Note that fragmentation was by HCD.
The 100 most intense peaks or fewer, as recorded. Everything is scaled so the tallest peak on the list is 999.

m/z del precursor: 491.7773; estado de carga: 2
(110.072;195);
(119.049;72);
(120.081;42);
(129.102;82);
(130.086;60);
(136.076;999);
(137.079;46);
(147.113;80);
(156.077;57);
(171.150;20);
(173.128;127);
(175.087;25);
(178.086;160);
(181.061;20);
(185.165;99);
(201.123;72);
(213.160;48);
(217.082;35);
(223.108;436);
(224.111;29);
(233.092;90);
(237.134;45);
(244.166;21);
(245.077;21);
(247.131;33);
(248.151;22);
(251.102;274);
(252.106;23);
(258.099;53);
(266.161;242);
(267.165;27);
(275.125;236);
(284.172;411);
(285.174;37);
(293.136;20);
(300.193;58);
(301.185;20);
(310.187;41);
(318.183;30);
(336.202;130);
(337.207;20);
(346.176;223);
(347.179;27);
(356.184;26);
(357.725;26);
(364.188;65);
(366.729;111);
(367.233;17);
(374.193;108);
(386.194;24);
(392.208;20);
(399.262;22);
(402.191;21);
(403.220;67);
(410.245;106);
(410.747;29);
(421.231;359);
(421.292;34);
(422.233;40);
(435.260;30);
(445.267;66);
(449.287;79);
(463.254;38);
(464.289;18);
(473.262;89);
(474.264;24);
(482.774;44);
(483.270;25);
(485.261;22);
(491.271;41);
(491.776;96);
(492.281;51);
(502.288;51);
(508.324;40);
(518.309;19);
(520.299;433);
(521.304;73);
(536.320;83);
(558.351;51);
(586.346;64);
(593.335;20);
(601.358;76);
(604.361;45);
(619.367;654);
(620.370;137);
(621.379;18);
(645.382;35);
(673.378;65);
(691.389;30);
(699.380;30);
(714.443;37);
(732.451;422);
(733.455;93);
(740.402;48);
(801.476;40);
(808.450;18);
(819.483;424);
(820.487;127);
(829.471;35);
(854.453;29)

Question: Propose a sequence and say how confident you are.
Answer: YSIVVHHK, confident, 99%

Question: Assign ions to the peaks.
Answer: 110.072 -> imm(H), 129.102 -> y1-H2O, 130.086 -> y1-NH3, 136.076 -> imm(Y), 137.079 -> imm(Y) 13C, 147.113 -> y1, 173.128 -> internal SI-CO, 185.165 -> internal IV-CO, 201.123 -> internal SI, 213.160 -> internal IV, 223.108 -> a2, 224.111 -> a2 13C, 233.092 -> b2-H2O, 237.134 -> internal VH, 247.131 -> internal HH-CO, 251.102 -> b2, 252.106 -> b2 13C, 266.161 -> y2-H2O, 267.165 -> y2-H2O 13C, 275.125 -> internal HH, 284.172 -> y2, 285.174 -> y2 13C, 300.193 -> internal SIV, 310.187 -> y5 2+, 336.202 -> internal VVH, 337.207 -> internal VVH 13C, 346.176 -> b3-H2O, 347.179 -> b3-H2O 13C, 364.188 -> b3, 366.729 -> y6 2+, 367.233 -> y6 2+ 13C, 374.193 -> internal VHH, 399.262 -> internal SIVV, 403.220 -> y3-H2O, 410.245 -> y7 2+, 410.747 -> y7 2+ 13C, 421.231 -> y3, 422.233 -> y3 13C, 435.260 -> a4, 449.287 -> internal IVVH, 463.254 -> b4, 473.262 -> internal VVHH, 474.264 -> internal VVHH 13C, 482.774 -> parent-H2O 2+, 491.776 -> parent 2+, 492.281 -> parent 2+ 13C, 502.288 -> y4-H2O, 520.299 -> y4, 521.304 -> y4 13C, 619.367 -> y5, 620.370 -> y5 13C, 621.379 -> y5 13C2, 699.380 -> b6, 732.451 -> y6, 733.455 -> y6 13C, 801.476 -> y7-H2O, 819.483 -> y7, 820.487 -> y7 13C

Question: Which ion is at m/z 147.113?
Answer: The peak at m/z 147.113 belongs to y1, i.e. the last residue (K), charge 1+.

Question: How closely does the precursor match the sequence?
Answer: Referenced to the computed m/z of 491.7771, the error is +0.5 ppm.